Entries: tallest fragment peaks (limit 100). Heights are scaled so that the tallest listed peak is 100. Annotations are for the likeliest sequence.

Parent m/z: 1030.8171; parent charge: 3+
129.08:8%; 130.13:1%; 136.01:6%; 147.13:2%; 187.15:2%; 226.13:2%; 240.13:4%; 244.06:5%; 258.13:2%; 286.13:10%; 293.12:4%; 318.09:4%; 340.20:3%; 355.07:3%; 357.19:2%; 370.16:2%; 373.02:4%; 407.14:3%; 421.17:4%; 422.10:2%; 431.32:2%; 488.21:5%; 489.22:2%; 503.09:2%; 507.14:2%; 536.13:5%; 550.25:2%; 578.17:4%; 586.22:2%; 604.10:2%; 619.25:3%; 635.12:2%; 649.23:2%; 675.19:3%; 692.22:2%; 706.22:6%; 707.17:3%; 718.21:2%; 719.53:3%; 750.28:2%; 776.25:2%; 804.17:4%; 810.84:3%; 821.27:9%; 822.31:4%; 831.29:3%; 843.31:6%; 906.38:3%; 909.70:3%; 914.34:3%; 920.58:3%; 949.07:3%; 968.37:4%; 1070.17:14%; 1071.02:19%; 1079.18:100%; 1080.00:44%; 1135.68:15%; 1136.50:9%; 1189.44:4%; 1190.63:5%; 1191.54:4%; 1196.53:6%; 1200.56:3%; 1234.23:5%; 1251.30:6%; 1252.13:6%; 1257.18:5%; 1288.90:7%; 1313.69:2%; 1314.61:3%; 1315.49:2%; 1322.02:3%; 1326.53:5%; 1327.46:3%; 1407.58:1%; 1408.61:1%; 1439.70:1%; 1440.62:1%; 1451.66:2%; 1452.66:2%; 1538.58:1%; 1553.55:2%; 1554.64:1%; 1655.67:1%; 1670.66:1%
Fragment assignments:
y1-H2O: 129.08
immonium Y: 136.01
y1: 147.13
y2-NH3: 244.06
a3: 258.13
b3: 286.13
y3: 318.09
a4: 421.17
y4: 431.32
y5: 488.21
y5 13C: 489.22
b5: 578.17
y6: 619.25
b6-NH3: 675.19
b6: 692.22
y7: 706.22
y7 13C: 707.17
b7-NH3: 804.17
b7: 821.27
b7 13C: 822.31
y8: 843.31
a8: 906.38
y9: 914.34
y20-H2O++: 1070.17
y20++: 1079.18
y21++: 1135.68
y11: 1189.44
y23++: 1257.18
y12: 1326.53
y12 13C: 1327.46
Possible identities: {"ADVYENEIPGGQYTNLHFQAHSMGLGNK": "99%"}
Modified residues: none; Mass error: -0.2 ppm; Intensity explained: 53%; Backbone bonds with an ion: 15 of 27; Precursor neutral mass: 3089.429 Da; Residues the ladder does not order: A1-V3, Y4-E5, P9-L16, F18-Q19, G26-N27

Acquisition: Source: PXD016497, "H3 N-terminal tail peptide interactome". The sample was taken from Xenopus laevis. The study asks why the histone variant H3.3, and in particular its serine 31, is required for Xenopus gastrulation. Biotinylated H3.3 N-terminal tail peptides (wild type, S31A, phospho-mimic S31D) were used as baits in pull-downs from interphase or mitotic Xenopus egg extracts to identify proteins attracted or repelled by the S31 change. Sample details: material: egg extract; extract: biotinylated H3.3 N-terminal tail peptide pull-down, streptavidin beads. For digestion, trypsin was used. Instrument: Orbitrap Fusion; fragmentation: HCD. Expect fragment mass errors of up to 0.5 m/z.